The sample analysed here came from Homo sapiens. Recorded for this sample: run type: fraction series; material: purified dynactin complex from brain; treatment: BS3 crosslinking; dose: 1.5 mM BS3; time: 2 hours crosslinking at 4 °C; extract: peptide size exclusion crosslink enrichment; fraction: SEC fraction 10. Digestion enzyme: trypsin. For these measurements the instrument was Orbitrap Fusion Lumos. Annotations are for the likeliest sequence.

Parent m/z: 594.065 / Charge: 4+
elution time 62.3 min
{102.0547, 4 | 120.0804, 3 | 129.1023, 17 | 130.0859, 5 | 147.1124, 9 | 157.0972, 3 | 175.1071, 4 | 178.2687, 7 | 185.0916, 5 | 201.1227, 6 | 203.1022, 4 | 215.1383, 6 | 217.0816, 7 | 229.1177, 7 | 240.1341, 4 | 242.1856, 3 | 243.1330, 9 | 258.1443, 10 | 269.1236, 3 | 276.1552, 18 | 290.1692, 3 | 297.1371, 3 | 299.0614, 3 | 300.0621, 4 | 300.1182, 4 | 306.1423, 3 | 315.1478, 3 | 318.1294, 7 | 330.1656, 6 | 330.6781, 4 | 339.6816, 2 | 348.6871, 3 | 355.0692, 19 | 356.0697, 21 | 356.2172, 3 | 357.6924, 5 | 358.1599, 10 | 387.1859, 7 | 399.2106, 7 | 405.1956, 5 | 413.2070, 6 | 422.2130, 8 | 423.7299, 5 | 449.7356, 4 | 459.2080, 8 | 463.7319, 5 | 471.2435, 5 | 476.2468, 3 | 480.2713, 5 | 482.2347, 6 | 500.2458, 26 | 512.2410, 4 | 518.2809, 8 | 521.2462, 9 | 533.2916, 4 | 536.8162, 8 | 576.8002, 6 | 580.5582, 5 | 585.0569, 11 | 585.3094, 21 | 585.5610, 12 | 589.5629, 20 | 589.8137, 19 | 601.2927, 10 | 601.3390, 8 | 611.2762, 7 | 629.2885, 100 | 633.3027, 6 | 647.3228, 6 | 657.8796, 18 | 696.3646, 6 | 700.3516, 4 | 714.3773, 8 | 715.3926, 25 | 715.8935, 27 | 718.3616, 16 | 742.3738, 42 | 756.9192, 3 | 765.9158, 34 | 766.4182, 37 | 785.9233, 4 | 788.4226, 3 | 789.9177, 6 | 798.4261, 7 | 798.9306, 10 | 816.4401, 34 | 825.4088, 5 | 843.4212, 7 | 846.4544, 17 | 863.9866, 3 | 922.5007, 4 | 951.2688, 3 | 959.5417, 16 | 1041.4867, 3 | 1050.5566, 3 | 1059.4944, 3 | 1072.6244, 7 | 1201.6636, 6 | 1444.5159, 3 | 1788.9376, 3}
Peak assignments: 147.11 y1 | 276.16 y2 | 405.20 y3 | 203.10 y3^2 | 518.28 y4 | 647.32 y5 | 718.36 y6 | 846.45 y7 | 423.73 y7^2 | 959.54 y8 | 480.27 y8^2 | 1072.62 y9 | 536.82 y9^2 | 1201.66 y10 | 601.34 y10^2 | 657.88 y11^2 | 715.39 y12^2 | 765.92 y13^2 | 816.44 y14^2 | 500.25 b4 | 629.29 b5 | 315.15 b5^2 | 742.37 b6 | 843.42 b7 | 422.21 b7^2 | 1059.49 b9 | 129.10 y1-18 | 130.09 y1-17 | 258.14 y2-18 | 387.19 y3-18 | 700.35 y6-18 | 269.12 b2-17 | 482.23 b4-18 | 611.28 b5-18 | 306.14 b5-18^2 | 825.41 b7-18 | 413.21 b7-18^2 | 463.73 b8-18^2 | 1041.49 b9-18 | 521.25 b9-18^2 | 102.05 a1 | 601.29 a5 | 714.38 a6 | 589.56 parent-18^4 | 589.81 parent-17^4 | 201.12 internal DL-28 | 215.14 internal LT | 217.08 internal TD | 229.12 internal DL | 242.19 internal LK | 243.13 internal EL | 300.12 internal TTD-18 | 318.13 internal TTD | 330.17 internal TDL | 356.22 internal LEI | 358.16 internal DEL | 459.21 internal DELT | 471.24 internal DLEI | 715.89 y12^2+i | 766.42 y13^2+i
Plausible peptides:
1) ERVDELTTDLEILKAEIEEK, near certain, 99%
Mods: none
Molecular formula: C102H173N25O39
Calculated monoisotopic mass: 2372.2323 Da
Intensity explained: 76%
Protein match: Dynactin subunit 1 (DCTN1, Q14203)
Taxon: Homo sapiens
Residues the ladder does not order: E1-D4